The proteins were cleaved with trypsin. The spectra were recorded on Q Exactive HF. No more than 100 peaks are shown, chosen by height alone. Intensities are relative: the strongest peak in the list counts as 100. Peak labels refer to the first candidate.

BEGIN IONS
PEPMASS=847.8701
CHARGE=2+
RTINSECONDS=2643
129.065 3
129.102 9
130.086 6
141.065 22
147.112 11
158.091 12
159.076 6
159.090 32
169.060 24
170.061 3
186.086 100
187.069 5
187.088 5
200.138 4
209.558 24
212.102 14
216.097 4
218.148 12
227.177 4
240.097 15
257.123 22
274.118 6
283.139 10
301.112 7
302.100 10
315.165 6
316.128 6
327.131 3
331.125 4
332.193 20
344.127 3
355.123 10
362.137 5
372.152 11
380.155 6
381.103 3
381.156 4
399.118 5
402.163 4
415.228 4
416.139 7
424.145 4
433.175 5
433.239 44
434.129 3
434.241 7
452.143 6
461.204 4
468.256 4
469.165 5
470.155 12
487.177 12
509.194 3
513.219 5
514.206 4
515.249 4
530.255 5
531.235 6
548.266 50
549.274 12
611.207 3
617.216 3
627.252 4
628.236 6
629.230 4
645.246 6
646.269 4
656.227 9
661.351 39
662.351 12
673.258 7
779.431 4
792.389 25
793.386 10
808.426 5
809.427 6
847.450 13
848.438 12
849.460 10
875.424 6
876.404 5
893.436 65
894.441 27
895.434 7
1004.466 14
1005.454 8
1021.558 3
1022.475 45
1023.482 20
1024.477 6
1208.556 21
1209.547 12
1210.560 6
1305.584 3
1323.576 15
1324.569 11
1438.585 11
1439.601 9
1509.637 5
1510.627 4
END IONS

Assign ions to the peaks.
147.112: y1 +K
218.148: y2 +A
332.193: y3 +N
433.239: y4 +T
548.266: y5 +D
661.351: y6 +I
792.389: y7 +M
893.436: y8 +T
1022.475: y9 +E
1208.556: y10 +W
1323.576: y11 +D
1509.637: y13 +AD
186.086: b2 +AN
257.123: b3 +A
372.152: b4 +D
487.177: b5 +D
673.258: b6 +W
129.102: y1-H2O
130.086: y1-NH3
200.138: y2-H2O
315.165: y3-NH3
415.228: y4-H2O
530.255: y5-H2O
531.235: y5-NH3
875.424: y8-H2O
876.404: y8-NH3
1004.466: y9-H2O
1005.454: y9-NH3
1305.584: y11-H2O
169.060: b2-NH3
240.097: b3-NH3
355.123: b4-NH3
469.165: b5-H2O
470.155: b5-NH3
656.227: b6-NH3
158.091: a2
159.076: AD-CO internal
187.069: AD internal
216.097: TN internal
301.112: NAD internal
316.128: WE internal
331.125: DTN internal
344.127: ETM-H2O internal
362.137: ETM internal
402.163: DTNA internal
416.139: NADD internal
461.204: TMID internal
159.090: imm(W)
187.088: b2 iso1
434.241: y4 iso1
549.274: y5 iso1
662.351: y6 iso1
793.386: y7 iso1
894.441: y8 iso1
1023.482: y9 iso1
1024.477: y9 iso2
1324.569: y11 iso1

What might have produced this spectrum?
ANADDWETMIDTNAK 99%